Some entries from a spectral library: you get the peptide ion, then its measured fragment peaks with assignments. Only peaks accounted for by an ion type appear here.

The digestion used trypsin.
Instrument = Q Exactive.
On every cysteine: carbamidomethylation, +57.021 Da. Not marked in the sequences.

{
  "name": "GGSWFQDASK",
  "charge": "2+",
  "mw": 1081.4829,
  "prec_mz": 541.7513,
  "Mz": [101.070,115.051,120.081,129.103,130.087,147.113,159.079,159.092,184.072,202.083,216.135,234.146,244.093,246.125,256.108,274.118,276.135,305.183,315.130,370.152,391.162,420.210,432.701,462.202,530.257,531.244,548.269,695.339],
  "y": [6,11,49,24,13,18,4,100,4,6,6,20,7,23,3,7,11,21,5,2,19,26,4,5,7,20,17,68],
  "annotation": ["imm. Q","b2","imm. F","y1-H2O","y1-NH3","y1","int AS","imm. W","b3-H2O","b3","y2-H2O","y2","int QD","int SW-CO","int SW-H2O","int SW","int FQ","y3","int QDA","b4-H2O","int FQD","y4","y7-NH3++","int FQDA","y5-H2O","y5-NH3","y5","y6"]
}
Probability: 99%

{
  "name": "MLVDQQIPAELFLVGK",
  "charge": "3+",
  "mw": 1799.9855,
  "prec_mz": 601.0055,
  "Mz": [101.070,120.081,129.103,130.086,147.113,186.124,204.135,217.137,245.132,298.140,303.204,314.170,343.162,344.201,372.153,374.243,390.203,411.224,416.287,459.230,471.219,558.296,563.355,587.286,671.379,676.440,697.328,715.345,805.483,876.519,973.571],
  "y": [42,80,26,10,19,13,54,100,88,91,30,13,25,24,28,10,14,63,25,21,11,56,23,13,46,14,6,20,11,10,57],
  "annotation": ["imm. Q","imm. F","y1-H2O","y1-NH3","y1","y2-H2O","y2","a2","b2","int PAE","y3","int AEL","int VDQ","b3","int DQQ","int LFL","int ELF","int IPAE","y4","b4","int VDQQ","int PAELF","y5","b5","int PAELFL","y6","b6-H2O","b6","y7","y8","y9"]
}
Probability: 99%

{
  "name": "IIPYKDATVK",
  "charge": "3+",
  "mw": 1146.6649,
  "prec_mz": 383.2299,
  "Mz": [129.103,130.087,136.076,147.113,199.181,227.176,246.182,270.109,288.119,347.229,400.256,418.268,487.288,504.243,515.284,533.295,661.392,824.453,921.503],
  "y": [40,21,93,23,100,13,10,7,6,6,3,7,3,13,7,15,23,22,8],
  "annotation": ["y1-H2O","y1-NH3","imm. Y","y1","a2","b2","y2","int DAT-H2O","int DAT","y3","y4-H2O","y4","b4","int PYKD","y5-H2O","y5","y6","y7","y8"]
}
Probability: 99%

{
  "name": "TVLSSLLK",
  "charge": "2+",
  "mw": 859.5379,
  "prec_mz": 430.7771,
  "Mz": [130.086,147.113,173.128,183.113,199.181,201.123,227.175,242.188,260.197,270.145,288.155,373.243,373.283,383.229,401.239,460.312,547.346,660.429],
  "y": [5,9,100,2,2,29,1,2,11,18,12,4,1,6,6,4,8,28],
  "annotation": ["y1-NH3","y1","a2","b2-H2O","int LL-CO","b2","int LL","y2-H2O","y2","int LSS-H2O","int LSS","a4","y3","b4-H2O","b4","y4","y5","y6"]
}
Probability: 99%